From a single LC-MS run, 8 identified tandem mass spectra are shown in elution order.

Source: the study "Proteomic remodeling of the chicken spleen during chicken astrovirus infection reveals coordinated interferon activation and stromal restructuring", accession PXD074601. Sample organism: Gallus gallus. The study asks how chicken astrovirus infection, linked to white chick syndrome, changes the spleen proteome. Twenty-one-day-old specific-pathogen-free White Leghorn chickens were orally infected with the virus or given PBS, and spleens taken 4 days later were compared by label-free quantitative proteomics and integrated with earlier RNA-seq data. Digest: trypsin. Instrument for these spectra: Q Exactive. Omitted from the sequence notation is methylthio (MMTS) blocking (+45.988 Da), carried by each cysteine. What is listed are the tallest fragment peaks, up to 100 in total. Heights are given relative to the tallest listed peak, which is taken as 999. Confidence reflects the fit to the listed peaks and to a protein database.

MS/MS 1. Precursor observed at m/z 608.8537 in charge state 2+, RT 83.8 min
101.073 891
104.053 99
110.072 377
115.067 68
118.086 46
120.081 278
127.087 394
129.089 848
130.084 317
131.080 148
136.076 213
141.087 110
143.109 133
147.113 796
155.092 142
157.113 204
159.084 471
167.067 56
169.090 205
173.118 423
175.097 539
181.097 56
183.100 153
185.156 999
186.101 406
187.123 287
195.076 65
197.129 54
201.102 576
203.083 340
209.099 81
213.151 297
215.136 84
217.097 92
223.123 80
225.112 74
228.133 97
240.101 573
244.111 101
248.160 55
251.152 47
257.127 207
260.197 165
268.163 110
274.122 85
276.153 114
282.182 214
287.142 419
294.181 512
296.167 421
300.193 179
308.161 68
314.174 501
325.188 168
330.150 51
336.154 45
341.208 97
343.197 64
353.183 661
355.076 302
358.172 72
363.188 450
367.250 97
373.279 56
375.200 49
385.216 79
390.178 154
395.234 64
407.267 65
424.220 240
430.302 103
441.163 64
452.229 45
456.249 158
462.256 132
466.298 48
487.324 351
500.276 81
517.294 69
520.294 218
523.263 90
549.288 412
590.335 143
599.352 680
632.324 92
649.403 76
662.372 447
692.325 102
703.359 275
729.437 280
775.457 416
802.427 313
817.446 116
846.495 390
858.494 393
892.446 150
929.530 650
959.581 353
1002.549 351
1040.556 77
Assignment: QQLALLSVSEK with an M+1 precursor, very strong, 99%
Fragment annotation: a1 101.07 | y1 147.11 | precursor-H2O++ 599.35 | b3-NH3 353.18 | b2-NH3 240.10 | y3 363.19 | y6 662.37 | y7 775.46 | y5 549.29 | y8 846.50 | y9 959.58 | b4-NH3 424.22 | internal-LSV-H2O 282.18 | b2 257.13 | internal-LSV 300.19 | y4 462.26 | y2 276.15 | b6-H2O 649.40

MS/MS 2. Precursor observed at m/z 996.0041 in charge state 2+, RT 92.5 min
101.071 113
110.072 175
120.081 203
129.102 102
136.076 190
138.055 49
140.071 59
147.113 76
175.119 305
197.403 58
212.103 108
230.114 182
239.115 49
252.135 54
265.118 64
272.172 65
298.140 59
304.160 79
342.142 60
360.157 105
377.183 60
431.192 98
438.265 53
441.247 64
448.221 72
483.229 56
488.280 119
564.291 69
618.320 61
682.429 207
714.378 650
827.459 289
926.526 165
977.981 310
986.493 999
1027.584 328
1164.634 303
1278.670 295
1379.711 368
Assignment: QTFAYTNHTVLPEALER with an M+1 precursor, very strong, 99%
Fragment annotation: precursor-H2O++ 986.49 | y6 714.38 | y12 1379.71 | y9 1027.58 | y1 175.12 | y10 1164.63 | y11 1278.67 | y7 827.46 | imm. F 120.08 | imm. Y 136.08 | b2 230.11 | imm. H 110.07 | y8 926.53 | y4 488.28 | a1 101.07 | b2-H2O 212.10 | b3-NH3 360.16 | b4-NH3 431.19 | y2 304.16 | b4 448.22 | internal-YT 265.12 | b3 377.18 | internal-PEA 298.14 | internal-HT 239.12

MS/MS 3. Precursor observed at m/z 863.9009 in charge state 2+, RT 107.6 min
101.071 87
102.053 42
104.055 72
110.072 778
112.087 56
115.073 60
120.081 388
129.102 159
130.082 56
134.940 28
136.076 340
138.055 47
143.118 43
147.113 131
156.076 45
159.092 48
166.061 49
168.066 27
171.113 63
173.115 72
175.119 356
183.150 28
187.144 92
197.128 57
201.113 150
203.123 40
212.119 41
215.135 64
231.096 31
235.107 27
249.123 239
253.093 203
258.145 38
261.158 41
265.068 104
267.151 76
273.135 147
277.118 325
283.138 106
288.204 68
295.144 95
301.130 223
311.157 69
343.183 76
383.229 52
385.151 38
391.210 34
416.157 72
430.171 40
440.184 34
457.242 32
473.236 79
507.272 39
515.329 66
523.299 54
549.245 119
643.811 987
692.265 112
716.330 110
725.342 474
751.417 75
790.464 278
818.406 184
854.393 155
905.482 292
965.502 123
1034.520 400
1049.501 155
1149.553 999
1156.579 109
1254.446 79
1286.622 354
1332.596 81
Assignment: FEYHDEDFQNLLR with an M+1 precursor, very strong, 99%
Fragment annotation: y9 1149.55 | y10++ 643.81 | imm. H 110.07 | y11++ 725.34 | y8 1034.52 | imm. F 120.08 | y1 175.12 | y10 1286.62 | imm. Y 136.08 | b2 277.12 | y7 905.48 | y6 790.46 | a2 249.12 | internal-YH 301.13 | internal-HD 253.09 | precursor-H2O++ 854.39 | internal-YH-CO 273.14 | b5 692.27 | y11-H2O++ 716.33 | imm. Q 101.07 | internal-YHD 416.16 | y2 288.20 | y4 515.33 | imm. R-NH3 112.09 | internal-EYH 430.17 | b3 440.18

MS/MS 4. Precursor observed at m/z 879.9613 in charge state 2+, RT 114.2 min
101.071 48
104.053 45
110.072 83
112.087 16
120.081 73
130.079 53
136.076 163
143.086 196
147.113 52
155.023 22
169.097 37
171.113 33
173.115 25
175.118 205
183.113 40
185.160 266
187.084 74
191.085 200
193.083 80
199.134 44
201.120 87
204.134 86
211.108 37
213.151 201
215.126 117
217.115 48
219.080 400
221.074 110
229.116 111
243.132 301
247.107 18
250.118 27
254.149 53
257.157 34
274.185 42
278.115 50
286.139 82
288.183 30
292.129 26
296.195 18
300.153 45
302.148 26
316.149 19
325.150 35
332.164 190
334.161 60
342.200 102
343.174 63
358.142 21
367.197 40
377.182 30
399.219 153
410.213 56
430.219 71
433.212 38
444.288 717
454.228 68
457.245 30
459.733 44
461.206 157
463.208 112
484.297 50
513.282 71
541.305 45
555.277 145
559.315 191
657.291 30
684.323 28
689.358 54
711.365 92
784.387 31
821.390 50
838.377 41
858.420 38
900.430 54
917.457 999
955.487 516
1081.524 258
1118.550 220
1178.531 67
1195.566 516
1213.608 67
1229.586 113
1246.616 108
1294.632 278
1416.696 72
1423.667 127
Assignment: IVEGIQYPFGVTSYGK with an M+1 precursor, very strong, 98%
Fragment annotation: y9 955.49 | y10 1118.55 | imm. Y 136.08 | b4 399.22 | y5 555.28 | y11-NH3 1229.59 | y11 1246.62 | b3 342.20 | y7 711.37 | y2 204.13 | internal-VEG 286.14 | imm. F 120.08 | y13 1416.70 | y4 454.23 | y1 147.11 | imm. Q 101.07 | internal-EGI 300.15 | y3 367.20 | internal-PFG 302.15

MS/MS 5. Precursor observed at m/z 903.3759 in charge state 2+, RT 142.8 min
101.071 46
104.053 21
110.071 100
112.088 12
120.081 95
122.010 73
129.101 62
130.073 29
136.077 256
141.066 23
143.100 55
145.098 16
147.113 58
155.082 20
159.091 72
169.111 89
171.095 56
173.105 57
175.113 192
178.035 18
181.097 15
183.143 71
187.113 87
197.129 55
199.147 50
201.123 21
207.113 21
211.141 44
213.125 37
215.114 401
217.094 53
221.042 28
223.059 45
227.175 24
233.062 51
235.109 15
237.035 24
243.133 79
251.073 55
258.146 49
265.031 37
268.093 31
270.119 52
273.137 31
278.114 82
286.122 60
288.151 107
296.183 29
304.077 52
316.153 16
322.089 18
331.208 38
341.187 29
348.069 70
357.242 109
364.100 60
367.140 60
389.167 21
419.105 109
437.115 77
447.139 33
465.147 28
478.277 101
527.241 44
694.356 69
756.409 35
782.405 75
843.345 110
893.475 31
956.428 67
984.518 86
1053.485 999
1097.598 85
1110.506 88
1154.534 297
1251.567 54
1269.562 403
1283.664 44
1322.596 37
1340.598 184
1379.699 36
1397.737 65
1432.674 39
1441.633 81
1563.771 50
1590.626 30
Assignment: VDCTADTPLCSEFGVR with an M+1 precursor, very strong, 99%
Fragment annotation: y9 1053.49 | y11 1269.56 | y10 1154.53 | y12 1340.60 | y7 843.35 | y4 478.28 | imm. F 120.08 | y13 1441.63 | internal-DCTA 437.12 | y6 694.36 | y8 956.43 | b3 364.10 | internal-CTA-H2O 304.08 | y9++ 527.24 | y3 331.21 | y12-H2O 1322.60 | b4-H2O 447.14 | y14 1590.63 | b4 465.15 | internal-TADT 389.17 | internal-CTA 322.09 | imm. R-NH3 112.09

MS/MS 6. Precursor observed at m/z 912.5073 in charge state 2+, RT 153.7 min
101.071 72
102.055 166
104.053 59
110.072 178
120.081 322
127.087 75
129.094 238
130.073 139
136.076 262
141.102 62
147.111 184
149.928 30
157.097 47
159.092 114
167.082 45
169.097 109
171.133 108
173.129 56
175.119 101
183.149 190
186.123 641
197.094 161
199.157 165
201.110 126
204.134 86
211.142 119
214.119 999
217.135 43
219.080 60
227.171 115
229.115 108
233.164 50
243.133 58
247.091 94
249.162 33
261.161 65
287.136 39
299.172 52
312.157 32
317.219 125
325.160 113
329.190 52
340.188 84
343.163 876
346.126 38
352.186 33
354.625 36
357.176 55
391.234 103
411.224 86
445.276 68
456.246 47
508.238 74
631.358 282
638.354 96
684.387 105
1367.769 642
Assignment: NVELPIEANLVWQLGK with an M+1 precursor, very strong, 99%
Fragment annotation: b2 214.12 | b3 343.16 | y12 1367.77 | a2 186.12 | y5 631.36 | y1 147.11 | imm. E 102.06 | b2-NH3 197.09 | y3 317.22 | imm. W 159.09 | y12++ 684.39 | internal-PIEANL 638.35 | internal-PIEA 411.22 | y2 204.13 | internal-ELP 340.19 | imm. Q 101.07 | y4 445.28 | internal-EL 243.13 | internal-ANL 299.17 | b4 456.25

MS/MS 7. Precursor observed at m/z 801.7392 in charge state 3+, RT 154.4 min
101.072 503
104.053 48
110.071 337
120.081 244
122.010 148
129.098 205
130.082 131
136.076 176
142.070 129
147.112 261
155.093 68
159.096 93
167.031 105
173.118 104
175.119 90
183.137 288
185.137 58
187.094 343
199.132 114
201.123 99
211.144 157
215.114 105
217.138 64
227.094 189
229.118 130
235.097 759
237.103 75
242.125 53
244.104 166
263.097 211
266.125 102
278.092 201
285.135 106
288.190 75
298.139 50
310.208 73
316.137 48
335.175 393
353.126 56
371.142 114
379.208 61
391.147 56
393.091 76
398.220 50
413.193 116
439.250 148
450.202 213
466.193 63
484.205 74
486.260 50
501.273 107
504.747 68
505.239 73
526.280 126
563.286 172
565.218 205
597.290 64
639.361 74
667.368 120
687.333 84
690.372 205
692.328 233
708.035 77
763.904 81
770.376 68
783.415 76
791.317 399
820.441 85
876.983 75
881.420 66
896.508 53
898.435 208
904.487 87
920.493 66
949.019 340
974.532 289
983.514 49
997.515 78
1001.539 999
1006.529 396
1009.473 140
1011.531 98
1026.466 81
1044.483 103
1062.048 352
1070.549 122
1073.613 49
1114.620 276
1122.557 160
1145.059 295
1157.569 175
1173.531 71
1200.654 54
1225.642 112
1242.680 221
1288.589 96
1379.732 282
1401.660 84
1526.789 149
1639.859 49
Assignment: LCQDGSLLFHQLPLVEIDGMK with an M+1 precursor, very strong, 99%
Fragment annotation: y9 1001.54 | a2 235.10 | imm. Q 101.07 | y18++ 1006.53 | y3 335.18 | y19-NH3++ 1062.05 | y17++ 949.02 | imm. H 110.07 | y20++ 1145.06 | y12 1379.73 | y10 1114.62 | y1 147.11 | imm. F 120.08 | y6 692.33 | y11 1242.68 | y4 450.20 | y12++ 690.37 | y5 563.29 | internal-LP 211.14 | y13 1526.79 | internal-VE 229.12 | internal-LFHQ 526.28 | y19++ 1070.55 | internal-PLVEID 667.37 | internal-FHQ 413.19 | y11-NH3 1225.64 | y9++ 501.27 | internal-FH 285.14 | internal-HQ 266.13 | internal-SL 201.12 | b11 1288.59 | y8 904.49 | y14++ 820.44 | b12 1401.66 | y13++ 763.90 | y18-H2O++ 997.52 | internal-CQD 393.09 | y15++ 876.98 | y16++ 920.49 | internal-HQL 379.21 | b3 391.15 | internal-LFH 398.22 | y9-H2O 983.51 | imm. M 104.05

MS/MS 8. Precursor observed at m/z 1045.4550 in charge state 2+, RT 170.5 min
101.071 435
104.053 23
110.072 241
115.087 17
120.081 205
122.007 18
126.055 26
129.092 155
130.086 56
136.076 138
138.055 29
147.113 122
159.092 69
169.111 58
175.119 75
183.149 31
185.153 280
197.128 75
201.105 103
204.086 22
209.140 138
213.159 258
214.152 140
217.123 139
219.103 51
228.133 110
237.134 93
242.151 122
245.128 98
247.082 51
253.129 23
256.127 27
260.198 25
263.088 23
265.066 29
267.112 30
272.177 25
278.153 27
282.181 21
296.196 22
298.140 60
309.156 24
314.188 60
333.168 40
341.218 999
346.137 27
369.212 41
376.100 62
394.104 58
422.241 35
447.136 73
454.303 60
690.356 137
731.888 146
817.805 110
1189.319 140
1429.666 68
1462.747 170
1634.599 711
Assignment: IVQIPFCGESECEDWIK with an M+2 precursor, strong, 85%; else other, very weak, 15%
Fragment annotation: b3 341.22 | y13 1634.60 | imm. Q 101.07 | b2 213.16 | imm. F 120.08 | y1 147.11 | internal-QI 242.15 | y13++ 817.81 | internal-VQ 228.13 | internal-PF 245.13 | imm. W 159.09 | b4 454.30 | y1-NH3 130.09 | y2 260.20